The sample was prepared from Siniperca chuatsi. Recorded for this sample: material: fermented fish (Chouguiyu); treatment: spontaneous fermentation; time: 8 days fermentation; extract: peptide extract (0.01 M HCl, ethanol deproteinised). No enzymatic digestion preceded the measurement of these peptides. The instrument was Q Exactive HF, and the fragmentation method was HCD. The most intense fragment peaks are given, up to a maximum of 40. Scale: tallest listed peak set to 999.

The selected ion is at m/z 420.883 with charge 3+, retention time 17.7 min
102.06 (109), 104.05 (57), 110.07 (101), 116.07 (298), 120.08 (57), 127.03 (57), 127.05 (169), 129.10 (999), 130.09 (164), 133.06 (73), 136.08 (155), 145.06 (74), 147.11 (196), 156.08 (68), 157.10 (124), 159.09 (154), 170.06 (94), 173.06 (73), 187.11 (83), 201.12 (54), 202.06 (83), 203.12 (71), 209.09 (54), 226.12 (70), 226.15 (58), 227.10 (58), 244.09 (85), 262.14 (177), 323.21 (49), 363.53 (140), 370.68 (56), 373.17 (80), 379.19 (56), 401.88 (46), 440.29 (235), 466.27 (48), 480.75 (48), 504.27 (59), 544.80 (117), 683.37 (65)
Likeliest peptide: GDWRKNIEDK (0.90)
PTMs: none
Formula: C54H85N17O18
Theoretical neutral mass: 1259.6258 Da
Observed mass: 1259.627 Da
Fragment ions:
* 147.11 = y1
* 262.14 = y2
* 504.27 = y4
* 544.80 = y8²⁺
* 363.53 = y8³⁺
* 401.88 = y9³⁺
* 173.06 = b2
* 379.19 = b6²⁺
* 129.10 = y1-H2O
* 130.09 = y1-NH3
* 373.17 = y3-H2O
* 370.68 = b6-NH3²⁺
* 145.06 = a2
* 102.06 = Imm-E
* 159.09 = Imm-W